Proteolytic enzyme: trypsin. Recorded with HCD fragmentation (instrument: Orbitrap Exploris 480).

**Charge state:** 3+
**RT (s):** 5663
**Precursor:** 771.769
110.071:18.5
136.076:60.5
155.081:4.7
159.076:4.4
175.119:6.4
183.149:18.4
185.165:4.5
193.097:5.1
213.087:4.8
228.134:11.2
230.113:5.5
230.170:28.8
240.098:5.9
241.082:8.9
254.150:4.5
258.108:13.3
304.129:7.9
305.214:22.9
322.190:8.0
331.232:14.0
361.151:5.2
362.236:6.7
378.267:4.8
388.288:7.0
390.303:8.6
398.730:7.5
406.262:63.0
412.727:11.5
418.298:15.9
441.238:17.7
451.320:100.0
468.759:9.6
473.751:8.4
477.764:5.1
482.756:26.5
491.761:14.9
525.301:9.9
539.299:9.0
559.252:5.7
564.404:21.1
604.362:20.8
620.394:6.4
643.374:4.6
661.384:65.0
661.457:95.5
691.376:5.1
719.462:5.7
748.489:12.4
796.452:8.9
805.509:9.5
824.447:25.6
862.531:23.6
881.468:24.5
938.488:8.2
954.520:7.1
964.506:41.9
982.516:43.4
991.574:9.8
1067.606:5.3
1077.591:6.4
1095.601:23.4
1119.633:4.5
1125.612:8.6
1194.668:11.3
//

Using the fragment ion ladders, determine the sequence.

Given a precursor m/z of 771.769 and a charge of 3+, the neutral mass equals 2312.285 Da.

y series, C-terminal end first, starting from the mass of water plus a proton (19.018):
y1 451.320: +432.302 = K(+304.21)
y2 564.404: +113.084 = L/I
y3 661.457: +97.053 = P
y4 748.489: +87.032 = S
y5 805.509: +57.020 = G
y6 862.531: +57.022 = G
y7 991.574: +129.043 = E
y8 1119.633: +128.059 = Q
Final y -> MH+: 1193.66 = a stretch that the mass alone does not identify

Reading from the N-terminal end, the b series starts at a proton (1.007):
b1 406.262: +405.255 = T with the terminal +304.21
b3 604.362: +198.100 = a gap that fits P + T (order open)
b4 661.384: +57.022 = G
b5 824.447: +163.063 = Y
b6 881.468: +57.021 = G
b7 982.516: +101.048 = T
b8 1095.601: +113.085 = L/I
b9 1194.668: +99.067 = V

Together the steps give (+304.21)-T<gap 198.100>GYGTLVQEGGSPLK(+304.21), with each open stretch written as its mass. Read L as L or I.

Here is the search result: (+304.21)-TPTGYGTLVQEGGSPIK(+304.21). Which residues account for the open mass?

PT weighs 198.100, for the gap of 198.100.
Whole peptide: calculated 2312.287 Da, measured 2312.285.

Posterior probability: 99%
Peak labels: Y immonium (136.076), internal-TG (159.076), internal-VQ (228.134), internal-QE-CO (230.113), internal-QE-H2O (240.098), internal-QE (258.108), cleaved tag (305.214), y3^2+ (331.232), a1 (378.267), b1 (406.262), y1 (451.320), y2 (564.404), b3 (604.362), b4-H2O (643.374), b4 (661.384), y3 (661.457), y4 (748.489), a5 (796.452), y5 (805.509), b5 (824.447), y6 (862.531), b6 (881.468), y16^2+ (954.520), b7-H2O (964.506), b7 (982.516), y7 (991.574), a8 (1067.606), b8-H2O (1077.591), b8 (1095.601), y8 (1119.633), b9 (1194.668)